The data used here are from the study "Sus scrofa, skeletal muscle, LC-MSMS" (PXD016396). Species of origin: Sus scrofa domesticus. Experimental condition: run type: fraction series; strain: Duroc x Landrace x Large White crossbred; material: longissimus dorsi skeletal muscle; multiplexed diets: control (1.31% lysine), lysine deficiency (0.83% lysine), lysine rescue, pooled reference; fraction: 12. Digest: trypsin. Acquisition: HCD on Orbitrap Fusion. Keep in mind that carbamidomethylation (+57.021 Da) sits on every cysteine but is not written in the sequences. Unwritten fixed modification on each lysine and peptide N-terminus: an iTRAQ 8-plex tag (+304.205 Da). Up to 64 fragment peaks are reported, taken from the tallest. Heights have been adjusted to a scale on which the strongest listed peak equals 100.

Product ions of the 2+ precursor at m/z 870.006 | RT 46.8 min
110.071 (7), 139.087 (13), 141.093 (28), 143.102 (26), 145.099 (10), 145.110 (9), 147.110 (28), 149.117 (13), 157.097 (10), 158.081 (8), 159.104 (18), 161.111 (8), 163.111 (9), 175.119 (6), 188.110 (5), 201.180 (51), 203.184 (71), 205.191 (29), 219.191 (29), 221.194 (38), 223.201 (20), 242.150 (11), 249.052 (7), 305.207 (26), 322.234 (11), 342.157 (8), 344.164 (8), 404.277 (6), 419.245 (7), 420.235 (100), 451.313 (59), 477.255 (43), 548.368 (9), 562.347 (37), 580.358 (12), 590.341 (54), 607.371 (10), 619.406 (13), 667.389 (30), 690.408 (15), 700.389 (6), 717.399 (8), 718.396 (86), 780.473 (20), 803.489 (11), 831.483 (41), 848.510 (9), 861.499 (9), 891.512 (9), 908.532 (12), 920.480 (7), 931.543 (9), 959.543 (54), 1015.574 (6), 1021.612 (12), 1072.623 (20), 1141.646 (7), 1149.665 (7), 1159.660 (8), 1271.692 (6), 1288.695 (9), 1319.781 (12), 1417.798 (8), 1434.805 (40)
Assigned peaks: y1 +K (451.31); y2 +E (580.36); y3 +S (667.39); y4 +L (780.47); y5 +Q (908.53); y6 +L (1021.61); y7 +Q (1149.67); y9 +GL (1319.78); b1 +D (420.24); b2 +G (477.26); b3 +L (590.34); b4 +Q (718.40); b5 +L (831.48); b6 +Q (959.54); b7 +L (1072.62); b8 +S (1159.66); b9 +E (1288.70); y5-NH3 (891.51); b4-H2O (700.39); b8-H2O (1141.65); a3 (562.35); a4 (690.41); a5 (803.49); a6 (931.54); p-NH3++ (861.50); LQ internal (242.15)
Possible peptides:
1. DGLQLQLSEK [confident, 99%]
Modified residues: only the fixed ones | Elemental formula: C62[13C]14H131N19[15N]2O24 | Calculated monoisotopic mass: 1738.0086 Da | Share of listed intensity explained: 53% | Backbone bonds with an ion: 9 of 9 | Observed mass: 1737.997 Da | Order not fixed by the main ion series: none